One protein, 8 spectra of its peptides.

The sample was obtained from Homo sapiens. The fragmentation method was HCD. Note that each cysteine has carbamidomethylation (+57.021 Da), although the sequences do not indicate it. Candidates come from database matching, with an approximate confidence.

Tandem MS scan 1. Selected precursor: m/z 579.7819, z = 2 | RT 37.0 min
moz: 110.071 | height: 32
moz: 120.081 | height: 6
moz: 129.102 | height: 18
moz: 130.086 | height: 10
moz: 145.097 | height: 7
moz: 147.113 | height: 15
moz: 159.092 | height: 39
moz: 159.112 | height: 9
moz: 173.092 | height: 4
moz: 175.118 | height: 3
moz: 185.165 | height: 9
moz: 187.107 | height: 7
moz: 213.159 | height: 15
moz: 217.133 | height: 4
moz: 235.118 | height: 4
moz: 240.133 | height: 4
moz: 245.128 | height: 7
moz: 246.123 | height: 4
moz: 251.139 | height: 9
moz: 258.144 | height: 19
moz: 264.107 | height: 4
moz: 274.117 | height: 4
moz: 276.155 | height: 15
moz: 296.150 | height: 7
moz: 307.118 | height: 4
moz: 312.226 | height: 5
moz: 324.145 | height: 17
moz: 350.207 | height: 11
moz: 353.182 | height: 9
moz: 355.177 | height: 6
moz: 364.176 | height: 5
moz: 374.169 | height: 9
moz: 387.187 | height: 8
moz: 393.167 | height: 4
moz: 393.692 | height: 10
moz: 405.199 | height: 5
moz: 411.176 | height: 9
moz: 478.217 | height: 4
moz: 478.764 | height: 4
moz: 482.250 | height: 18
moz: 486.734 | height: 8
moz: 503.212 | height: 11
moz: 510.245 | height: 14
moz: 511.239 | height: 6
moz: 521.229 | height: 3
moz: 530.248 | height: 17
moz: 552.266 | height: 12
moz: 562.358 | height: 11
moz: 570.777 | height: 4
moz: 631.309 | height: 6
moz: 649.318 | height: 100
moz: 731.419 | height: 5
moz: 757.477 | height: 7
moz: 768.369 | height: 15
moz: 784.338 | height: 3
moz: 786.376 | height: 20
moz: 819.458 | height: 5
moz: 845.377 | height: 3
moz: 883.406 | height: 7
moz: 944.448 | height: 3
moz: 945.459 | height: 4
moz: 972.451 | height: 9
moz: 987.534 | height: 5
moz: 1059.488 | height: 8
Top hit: VSWHPFEEK
Assignment confidence: high
Marked peaks: y_5 649.32 | W immonium 159.09 | H immonium 110.07 | y_6 786.38 | y_2-18 258.14 | y_1-18 129.10 | a_4 482.25 | internal WH 324.15 | y_8^2 530.25 | y_6-18 768.37 | y_2 276.16 | y_1 147.11 | b_4 510.25 | y_4 552.27 | internal PFEE 503.21 | y_6^2 393.69 | y_1-17 130.09 | internal PFE 374.17 | a_2 159.11 | y_7 972.45 | internal SWH 411.18 | y_3-18 387.19 | y_7^2 486.73 | y_8 1059.49 | b_7 883.41 | internal WH-28 296.15 | b_2 187.11 | internal PF 245.13 | y_5-18 631.31 | F immonium 120.08 | b_3-18 355.18 | y_3 405.20 | internal HP 235.12 | y_7-17^2 478.22 | internal SW-28 246.12 | precursor-18^2 570.78 | internal PF-28 217.13 | internal SWH-18 393.17 | internal SW 274.12

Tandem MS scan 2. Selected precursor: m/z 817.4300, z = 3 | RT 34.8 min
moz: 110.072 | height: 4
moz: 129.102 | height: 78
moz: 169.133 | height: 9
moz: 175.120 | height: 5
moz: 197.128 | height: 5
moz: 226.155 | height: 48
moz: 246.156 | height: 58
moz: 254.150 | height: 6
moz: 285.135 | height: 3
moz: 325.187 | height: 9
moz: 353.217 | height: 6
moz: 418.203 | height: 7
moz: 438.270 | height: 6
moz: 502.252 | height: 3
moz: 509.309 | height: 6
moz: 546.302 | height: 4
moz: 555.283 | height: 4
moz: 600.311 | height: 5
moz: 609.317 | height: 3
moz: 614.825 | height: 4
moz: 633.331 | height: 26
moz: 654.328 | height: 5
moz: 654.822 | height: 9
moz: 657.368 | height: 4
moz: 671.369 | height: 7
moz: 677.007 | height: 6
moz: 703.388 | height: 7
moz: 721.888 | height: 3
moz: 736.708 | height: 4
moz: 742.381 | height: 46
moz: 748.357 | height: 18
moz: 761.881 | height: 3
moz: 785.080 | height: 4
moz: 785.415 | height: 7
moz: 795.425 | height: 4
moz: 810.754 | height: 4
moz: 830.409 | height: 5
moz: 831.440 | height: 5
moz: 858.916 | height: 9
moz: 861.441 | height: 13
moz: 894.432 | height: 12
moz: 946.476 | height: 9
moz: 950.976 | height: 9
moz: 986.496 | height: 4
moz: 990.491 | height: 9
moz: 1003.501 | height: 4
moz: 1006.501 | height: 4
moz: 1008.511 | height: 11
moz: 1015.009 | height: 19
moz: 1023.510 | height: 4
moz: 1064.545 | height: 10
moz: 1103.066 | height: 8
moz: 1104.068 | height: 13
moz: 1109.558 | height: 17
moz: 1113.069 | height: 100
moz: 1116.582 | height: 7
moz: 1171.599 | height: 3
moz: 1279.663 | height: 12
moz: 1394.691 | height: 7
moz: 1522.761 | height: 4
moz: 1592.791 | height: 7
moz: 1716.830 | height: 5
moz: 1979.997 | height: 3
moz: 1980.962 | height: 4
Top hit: PKPVGALAGHQDGITFIDSKGDAR
Assignment confidence: high
Marked peaks: y_22^2 1113.07 | y_2 246.16 | b_2 226.16 | y_22^3 742.38 | y_6 633.33 | y_20^2 1015.01 | y_7 748.36 | y_10 1109.56 | y_8 861.44 | y_22-18^2 1104.07 | y_17^2 894.43 | y_12 1279.66 | y_9 1008.51 | y_21^2 1064.55 | internal PVGA 325.19 | y_9-18 990.49 | y_18^2 950.98 | internal PV-28 169.13 | y_16^2 858.92 | b_22^2 1103.07 | y_4 418.20 | y_23^3 iso1 785.42 | y_13 1394.69 | b_14^2 671.37 | internal PVG 254.15 | internal PVGALA 509.31 | internal PVGAL 438.27 | y_15^2 830.41 | y_16 1716.83 | internal PV 197.13 | y_1 175.12 | H immonium 110.07 | y_19^2 986.50 | y_10^2 555.28 | y_23^3 785.08 | y_14 1522.76 | y_20-17^2 1006.50 | b_13^2 614.83 | y_5 546.30 | b_16^2 795.43 | b_15^2 721.89 | y_14^2 761.88

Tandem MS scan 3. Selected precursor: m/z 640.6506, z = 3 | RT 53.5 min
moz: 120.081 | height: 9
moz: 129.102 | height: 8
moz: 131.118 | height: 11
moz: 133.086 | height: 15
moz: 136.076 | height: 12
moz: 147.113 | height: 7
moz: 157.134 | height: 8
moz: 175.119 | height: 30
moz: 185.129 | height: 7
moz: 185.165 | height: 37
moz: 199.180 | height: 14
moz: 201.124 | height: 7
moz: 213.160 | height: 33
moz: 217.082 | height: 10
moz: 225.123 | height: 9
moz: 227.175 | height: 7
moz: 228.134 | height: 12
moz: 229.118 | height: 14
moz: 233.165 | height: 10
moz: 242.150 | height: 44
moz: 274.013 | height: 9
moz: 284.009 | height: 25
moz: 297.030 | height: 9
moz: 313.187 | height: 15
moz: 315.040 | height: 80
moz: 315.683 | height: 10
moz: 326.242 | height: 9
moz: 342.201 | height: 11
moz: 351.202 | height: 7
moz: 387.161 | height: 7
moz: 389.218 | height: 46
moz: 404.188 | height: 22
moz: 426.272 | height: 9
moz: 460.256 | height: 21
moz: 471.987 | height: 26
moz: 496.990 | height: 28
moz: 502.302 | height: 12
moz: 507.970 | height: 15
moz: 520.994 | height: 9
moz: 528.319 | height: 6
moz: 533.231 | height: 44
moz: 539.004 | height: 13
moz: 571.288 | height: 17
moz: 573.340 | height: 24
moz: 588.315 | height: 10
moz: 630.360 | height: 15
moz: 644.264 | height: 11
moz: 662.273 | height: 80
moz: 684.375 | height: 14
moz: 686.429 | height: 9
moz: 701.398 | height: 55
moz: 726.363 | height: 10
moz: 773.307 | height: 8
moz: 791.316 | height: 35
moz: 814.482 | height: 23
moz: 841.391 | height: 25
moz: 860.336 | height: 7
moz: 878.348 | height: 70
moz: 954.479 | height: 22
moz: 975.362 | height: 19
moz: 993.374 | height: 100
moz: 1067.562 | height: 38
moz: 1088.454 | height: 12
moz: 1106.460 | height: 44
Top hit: LQFIQALLDSEEENDR
Assignment confidence: high
Marked peaks: y_8 993.37 | y_5 662.27 | y_7 878.35 | b_6 701.40 | b_3 389.22 | y_4 533.23 | y_9 1106.46 | b_2 242.15 | y_6 791.32 | y_1 175.12 | b_7 814.48 | y_3 404.19 | internal FIQA 460.26 | y_8-18 975.36 | internal IQA 313.19 | b_5 630.36 | internal LL-28 199.18 | internal LD 229.12 | b_6-17 684.38 | y_9-18 1088.45 | b_4 502.30 | internal LLD 342.20 | y_5-18 644.26 | internal SE 217.08 | internal IQAL 426.27 | F immonium 120.08 | b_2-17 225.12 | internal AL-28 157.13 | y_6-18 773.31 | y_3-17 387.16 | internal AL 185.13 | internal LD-28 201.12 | internal LL 227.18 | y_7-18 860.34

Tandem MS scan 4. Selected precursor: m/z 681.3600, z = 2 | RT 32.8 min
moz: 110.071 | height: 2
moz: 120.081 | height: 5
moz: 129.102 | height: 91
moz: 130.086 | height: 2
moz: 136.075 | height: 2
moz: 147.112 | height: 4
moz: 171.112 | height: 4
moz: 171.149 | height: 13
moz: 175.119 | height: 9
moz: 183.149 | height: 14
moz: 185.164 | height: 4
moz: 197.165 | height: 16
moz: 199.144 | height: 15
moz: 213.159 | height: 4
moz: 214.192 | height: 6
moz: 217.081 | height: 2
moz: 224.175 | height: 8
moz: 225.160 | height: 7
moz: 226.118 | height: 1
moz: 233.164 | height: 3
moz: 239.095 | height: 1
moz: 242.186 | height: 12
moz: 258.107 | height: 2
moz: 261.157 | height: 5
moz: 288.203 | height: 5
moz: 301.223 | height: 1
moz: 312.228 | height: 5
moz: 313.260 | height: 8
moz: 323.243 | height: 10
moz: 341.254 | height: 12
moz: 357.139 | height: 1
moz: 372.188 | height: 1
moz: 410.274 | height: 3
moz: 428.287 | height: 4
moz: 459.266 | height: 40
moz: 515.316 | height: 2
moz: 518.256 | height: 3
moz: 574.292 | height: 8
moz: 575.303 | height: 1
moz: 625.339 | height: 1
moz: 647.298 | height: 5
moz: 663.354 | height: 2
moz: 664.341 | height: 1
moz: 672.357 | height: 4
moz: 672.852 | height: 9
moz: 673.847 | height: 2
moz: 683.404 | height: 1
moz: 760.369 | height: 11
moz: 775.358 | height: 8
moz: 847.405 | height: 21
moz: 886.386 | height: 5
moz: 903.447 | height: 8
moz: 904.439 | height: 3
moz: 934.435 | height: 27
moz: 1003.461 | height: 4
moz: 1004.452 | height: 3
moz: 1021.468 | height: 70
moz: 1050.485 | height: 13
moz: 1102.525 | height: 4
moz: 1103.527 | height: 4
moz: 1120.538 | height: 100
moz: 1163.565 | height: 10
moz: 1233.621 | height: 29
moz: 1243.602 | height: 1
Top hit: KIVSSSWDGNLR
Assignment confidence: high
Marked peaks: y_10 1120.54 | y_9 1021.47 | y_4 459.27 | y_11 1233.62 | y_8 934.44 | y_7 847.41 | b_3 341.25 | b_2 242.19 | y_6 760.37 | b_3-18 323.24 | precursor-17^2 672.85 | y_1 175.12 | y_5 574.29 | a_3 313.26 | b_2-18 224.18 | b_8 903.45 | b_2-17 225.16 | a_2 214.19 | y_2 288.20 | b_4 428.29 | precursor-18^2 672.36 | y_10-18 iso1 1103.53 | internal IV 213.16 | internal IV-28 185.16 | y_9-18 1003.46 | y_10-18 1102.53 | b_4-18 410.27 | b_5 515.32

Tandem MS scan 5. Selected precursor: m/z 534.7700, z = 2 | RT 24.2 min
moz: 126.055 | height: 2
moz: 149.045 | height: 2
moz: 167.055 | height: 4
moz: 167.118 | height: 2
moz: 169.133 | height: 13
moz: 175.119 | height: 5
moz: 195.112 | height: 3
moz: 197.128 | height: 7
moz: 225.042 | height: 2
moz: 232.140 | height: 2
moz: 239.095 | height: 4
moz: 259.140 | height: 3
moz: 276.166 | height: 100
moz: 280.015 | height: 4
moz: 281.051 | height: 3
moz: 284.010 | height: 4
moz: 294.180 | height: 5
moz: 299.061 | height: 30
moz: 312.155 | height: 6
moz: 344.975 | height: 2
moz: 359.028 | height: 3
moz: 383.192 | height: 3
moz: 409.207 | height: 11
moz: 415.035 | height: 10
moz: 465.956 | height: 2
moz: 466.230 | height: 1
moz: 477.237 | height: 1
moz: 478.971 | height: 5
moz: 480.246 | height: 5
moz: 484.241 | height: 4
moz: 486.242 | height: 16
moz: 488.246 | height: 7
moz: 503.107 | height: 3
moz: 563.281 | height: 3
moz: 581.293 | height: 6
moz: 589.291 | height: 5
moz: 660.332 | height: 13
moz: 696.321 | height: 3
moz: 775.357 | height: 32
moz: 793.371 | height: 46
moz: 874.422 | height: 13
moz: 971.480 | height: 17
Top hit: PPVDATPDTR
Assignment confidence: high
Marked peaks: y_2 276.17 | b_8 793.37 | y_7 775.36 | y_9 971.48 | y_9^2 486.24 | y_6 660.33 | internal PV-28 169.13 | y_8 874.42 | b_4 409.21 | y_4 488.25 | internal PV 197.13 | b_6 581.29 | internal PVD 312.16 | b_3 294.18 | b_5 480.25 | y_5 589.29 | y_1 175.12 | internal PVDAT 484.24 | b_6-18 563.28 | b_2 195.11 | internal PVDA 383.19 | y_2-17 259.14 | a_2 167.12 | y_9-18^2 477.24

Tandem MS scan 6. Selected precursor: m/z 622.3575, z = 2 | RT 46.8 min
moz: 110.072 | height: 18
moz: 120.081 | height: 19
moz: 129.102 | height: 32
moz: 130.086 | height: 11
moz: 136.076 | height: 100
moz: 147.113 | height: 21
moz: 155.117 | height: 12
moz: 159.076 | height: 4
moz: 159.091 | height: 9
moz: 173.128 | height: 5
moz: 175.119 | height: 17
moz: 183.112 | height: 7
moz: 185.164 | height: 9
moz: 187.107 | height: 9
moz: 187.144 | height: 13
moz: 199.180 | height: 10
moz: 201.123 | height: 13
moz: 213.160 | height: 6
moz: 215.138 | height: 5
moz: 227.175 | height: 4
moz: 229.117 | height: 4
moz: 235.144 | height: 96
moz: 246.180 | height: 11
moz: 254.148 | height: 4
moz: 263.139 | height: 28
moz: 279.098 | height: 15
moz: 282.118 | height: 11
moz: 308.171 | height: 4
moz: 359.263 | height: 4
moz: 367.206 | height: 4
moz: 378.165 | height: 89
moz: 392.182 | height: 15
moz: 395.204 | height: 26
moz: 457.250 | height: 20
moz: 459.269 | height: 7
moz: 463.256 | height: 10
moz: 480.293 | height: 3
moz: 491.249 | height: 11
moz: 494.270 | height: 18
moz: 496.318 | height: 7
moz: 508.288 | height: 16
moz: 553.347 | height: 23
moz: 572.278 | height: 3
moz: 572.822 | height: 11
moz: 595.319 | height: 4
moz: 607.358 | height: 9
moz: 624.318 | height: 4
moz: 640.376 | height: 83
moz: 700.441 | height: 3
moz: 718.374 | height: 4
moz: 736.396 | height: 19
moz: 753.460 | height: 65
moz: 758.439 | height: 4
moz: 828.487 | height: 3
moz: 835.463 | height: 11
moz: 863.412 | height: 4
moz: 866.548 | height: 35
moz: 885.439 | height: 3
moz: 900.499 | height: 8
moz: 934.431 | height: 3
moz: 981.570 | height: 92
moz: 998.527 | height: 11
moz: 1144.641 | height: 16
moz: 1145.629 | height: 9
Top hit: VYDLLSGHIVK
Assignment confidence: high
Marked peaks: Y immonium 136.08 | a_2 235.14 | y_9 981.57 | b_3 378.17 | y_6 640.38 | y_7 753.46 | y_8 866.55 | y_1-18 129.10 | b_2 263.14 | internal LSGH 395.20 | y_5 553.35 | y_1 147.11 | H immonium 110.07 | y_10 1144.64 | internal YDL 392.18 | internal YD 279.10 | internal LS 201.12 | internal SGH 282.12 | b_4 491.25 | y_1-17 130.09 | y_10^2 572.82 | b_9 998.53 | y_2 246.18 | a_4 463.26 | internal LL-28 199.18 | internal IV-28 185.16 | y_4 496.32 | internal LS-18 183.11 | internal IV 213.16 | internal LS-28 173.13 | internal LL 227.18 | internal DL 229.12 | internal GHI 308.17 | y_3 359.26 | b_8 885.44

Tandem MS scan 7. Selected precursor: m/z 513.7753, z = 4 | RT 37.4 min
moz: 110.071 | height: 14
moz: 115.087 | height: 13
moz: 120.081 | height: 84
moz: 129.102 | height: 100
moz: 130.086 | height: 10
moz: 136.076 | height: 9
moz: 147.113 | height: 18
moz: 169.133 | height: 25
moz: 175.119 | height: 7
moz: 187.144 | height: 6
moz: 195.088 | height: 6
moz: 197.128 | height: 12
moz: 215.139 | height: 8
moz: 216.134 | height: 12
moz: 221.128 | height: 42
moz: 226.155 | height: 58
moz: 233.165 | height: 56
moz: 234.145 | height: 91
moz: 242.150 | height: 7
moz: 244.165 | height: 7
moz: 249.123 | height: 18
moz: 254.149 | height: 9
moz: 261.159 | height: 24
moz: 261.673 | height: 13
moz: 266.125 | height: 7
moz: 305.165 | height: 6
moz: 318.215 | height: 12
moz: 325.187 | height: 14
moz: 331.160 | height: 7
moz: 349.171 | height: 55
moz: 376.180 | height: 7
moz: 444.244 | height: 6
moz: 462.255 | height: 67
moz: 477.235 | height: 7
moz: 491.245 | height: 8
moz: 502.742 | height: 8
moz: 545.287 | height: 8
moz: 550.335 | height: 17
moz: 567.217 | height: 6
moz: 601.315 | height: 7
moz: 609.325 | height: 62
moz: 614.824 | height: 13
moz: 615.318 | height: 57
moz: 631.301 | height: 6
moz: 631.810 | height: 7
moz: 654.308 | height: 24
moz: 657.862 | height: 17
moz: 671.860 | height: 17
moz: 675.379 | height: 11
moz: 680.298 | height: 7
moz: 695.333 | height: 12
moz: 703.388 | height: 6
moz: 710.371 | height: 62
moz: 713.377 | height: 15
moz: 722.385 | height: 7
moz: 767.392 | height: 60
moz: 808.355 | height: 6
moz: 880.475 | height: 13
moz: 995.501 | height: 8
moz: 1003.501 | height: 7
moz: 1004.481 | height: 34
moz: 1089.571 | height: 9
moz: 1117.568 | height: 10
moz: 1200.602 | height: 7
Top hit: PKPVGALAGHQ[Deamidated]DGITFIDSK
Assignment confidence: high
Marked peaks: y_1-18 129.10 | y_2 234.15 | F immonium 120.08 | y_4 462.26 | y_5 609.33 | y_6 710.37 | b_2 226.16 | b_13^2 615.32 | internal FI-28 233.17 | y_3 349.17 | internal TF-28 221.13 | internal PV-28 169.13 | internal FI 261.16 | internal TF 249.12 | y_1 147.11 | b_14^2 671.86 | b_6 550.34 | b_15-18^2 713.38 | H immonium 110.07 | internal PVGA 325.19 | y_8 880.48 | y_2-18 216.13 | y_13^2 695.33 | internal PV 197.13 | y_1-17 130.09 | internal PVG 254.15 | internal IT 215.14 | y_9 995.50 | internal TFID 477.24 | internal AGH 266.13 | y_3-18 331.16 | internal GAL 242.15 | b_15^2 722.39 | y_5^2 305.17 | y_11^2 631.30 | y_4-18 444.24 | internal IT-28 187.14 | internal GH 195.09

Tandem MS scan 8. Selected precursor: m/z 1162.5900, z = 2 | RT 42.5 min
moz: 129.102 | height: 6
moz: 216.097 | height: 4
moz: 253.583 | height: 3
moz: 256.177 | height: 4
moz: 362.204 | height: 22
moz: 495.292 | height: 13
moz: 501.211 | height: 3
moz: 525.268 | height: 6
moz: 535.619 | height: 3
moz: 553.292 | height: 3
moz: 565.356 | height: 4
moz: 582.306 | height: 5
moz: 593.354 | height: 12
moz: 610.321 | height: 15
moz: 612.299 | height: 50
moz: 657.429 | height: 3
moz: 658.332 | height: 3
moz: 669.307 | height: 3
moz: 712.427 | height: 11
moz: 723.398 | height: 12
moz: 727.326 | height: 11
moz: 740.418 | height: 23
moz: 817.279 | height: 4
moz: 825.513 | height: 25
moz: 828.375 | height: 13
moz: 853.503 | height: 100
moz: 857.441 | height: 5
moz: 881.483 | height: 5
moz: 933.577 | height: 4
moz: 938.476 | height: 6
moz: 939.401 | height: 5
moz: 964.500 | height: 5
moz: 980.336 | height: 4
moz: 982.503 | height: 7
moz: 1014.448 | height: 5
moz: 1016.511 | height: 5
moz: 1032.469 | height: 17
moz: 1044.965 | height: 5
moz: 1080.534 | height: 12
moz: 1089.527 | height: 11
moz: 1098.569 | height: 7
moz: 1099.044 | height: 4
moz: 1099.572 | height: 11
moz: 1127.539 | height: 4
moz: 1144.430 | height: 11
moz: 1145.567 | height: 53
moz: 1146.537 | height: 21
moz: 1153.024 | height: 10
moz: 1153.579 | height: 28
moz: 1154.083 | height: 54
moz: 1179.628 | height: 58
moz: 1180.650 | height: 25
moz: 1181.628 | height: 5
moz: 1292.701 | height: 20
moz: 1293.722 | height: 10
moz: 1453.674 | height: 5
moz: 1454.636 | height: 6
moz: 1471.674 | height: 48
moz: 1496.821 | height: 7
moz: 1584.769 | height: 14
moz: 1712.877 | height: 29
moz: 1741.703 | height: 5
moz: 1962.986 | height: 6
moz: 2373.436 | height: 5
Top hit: RVISHFLPNDLGFTDSYSQK
Assignment confidence: high
Marked peaks: b_7 853.50 | b_10 1179.63 | precursor-17^2 1154.08 | y_5 612.30 | y_13 1471.67 | b_15 1712.88 | precursor-18^2 1153.58 | a_7 825.51 | b_6 740.42 | y_3 362.20 | b_11 1292.70 | y_9 1032.47 | y_14 1584.77 | y_7 828.38 | b_19-18^2 1080.53 | b_5 593.35 | b_6-17 723.40 | b_19^2 1089.53 | a_6 712.43 | y_6 727.33 | b_13 1496.82 | y_13-17 1454.64 | b_17 1962.99 | y_4 525.27 | y_1-18 129.10 | b_18-18^2 1016.51 | y_9-18 1014.45 | y_13-18 1453.67 | y_10-18 1127.54 | b_2 256.18 | a_5 565.36 | internal SQ 216.10

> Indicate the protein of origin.
DDB1- and CUL4-associated factor 11 (DCAF11, Q8TEB1).

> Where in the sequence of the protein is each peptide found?
LQFIQALLDSEEENDR (66-81), PPVDATPDTR (93-102), RVISHFLPNDLGFTDSYSQK (155-174), PKPVGALAGHQDGITFIDSK (345-364), PKPVGALAGHQDGITFIDSKGDAR (345-368), VYDLLSGHIVK (467-477), VSWHPFEEK (489-497), KIVSSSWDGNLR (497-508).

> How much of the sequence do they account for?
Residues covered: 101; residues in the protein: 546; coverage: 18%.